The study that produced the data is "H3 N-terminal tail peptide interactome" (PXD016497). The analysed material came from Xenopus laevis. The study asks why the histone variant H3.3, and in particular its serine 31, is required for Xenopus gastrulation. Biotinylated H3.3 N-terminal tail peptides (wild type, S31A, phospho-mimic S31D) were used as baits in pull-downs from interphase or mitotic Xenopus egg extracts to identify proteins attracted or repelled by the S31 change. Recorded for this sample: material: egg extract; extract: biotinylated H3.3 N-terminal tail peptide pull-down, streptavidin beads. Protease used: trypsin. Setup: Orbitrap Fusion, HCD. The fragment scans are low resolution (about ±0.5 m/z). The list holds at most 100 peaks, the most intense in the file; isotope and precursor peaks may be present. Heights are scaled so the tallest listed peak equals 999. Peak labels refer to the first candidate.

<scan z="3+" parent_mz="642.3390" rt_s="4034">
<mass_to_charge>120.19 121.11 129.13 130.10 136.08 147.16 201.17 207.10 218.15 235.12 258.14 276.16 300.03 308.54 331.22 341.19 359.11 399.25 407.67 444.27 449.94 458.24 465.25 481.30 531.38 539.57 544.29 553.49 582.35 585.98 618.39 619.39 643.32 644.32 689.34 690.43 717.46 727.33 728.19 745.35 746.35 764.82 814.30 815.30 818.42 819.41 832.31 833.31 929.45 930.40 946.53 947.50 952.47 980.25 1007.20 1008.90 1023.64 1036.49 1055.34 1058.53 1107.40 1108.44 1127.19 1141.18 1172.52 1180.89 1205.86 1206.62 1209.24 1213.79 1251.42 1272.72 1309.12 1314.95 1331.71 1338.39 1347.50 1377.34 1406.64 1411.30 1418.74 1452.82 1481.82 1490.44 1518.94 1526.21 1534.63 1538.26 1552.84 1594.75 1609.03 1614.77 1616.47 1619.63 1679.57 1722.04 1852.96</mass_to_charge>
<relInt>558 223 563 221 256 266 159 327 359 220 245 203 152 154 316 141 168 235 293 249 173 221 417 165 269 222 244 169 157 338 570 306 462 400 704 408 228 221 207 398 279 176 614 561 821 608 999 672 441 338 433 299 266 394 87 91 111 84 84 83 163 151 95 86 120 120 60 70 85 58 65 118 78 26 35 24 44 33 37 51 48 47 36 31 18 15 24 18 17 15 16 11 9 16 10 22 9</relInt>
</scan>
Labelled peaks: {"147.16": "y1 +K", "218.15": "y2 +A", "331.22": "y3 +L", "444.27": "y4 +L", "531.38": "y5 +S", "618.39": "y6 +S", "689.34": "y7 +A", "818.42": "y8 +E", "946.53": "y9 +Q", "458.24": "b4", "745.35": "b7 +SVT", "832.31": "b8 +S", "1107.40": "b10 +FQ", "1481.82": "b14", "1594.75": "b15 +L", "129.13": "y1-H2O", "727.33": "b7-H2O", "814.30": "b8-H2O", "481.30": "b9-H2O++", "717.46": "a7", "120.19": "imm. F", "619.39": "y6 13C", "690.43": "y7 13C", "833.31": "b8 13C", "947.50": "y9 13C"}
Best match: DVRSSVTSFQEASSLLAK (prob. 0.99)
Modifications: none; Elemental formula: C82H137N23O30; Theoretical neutral mass: 1923.9902 Da; Mass error: +2.6 ppm; Intensity explained: 47%; Cleavages seen: 12 of 17; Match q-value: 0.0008; Observed mass: 1923.995 Da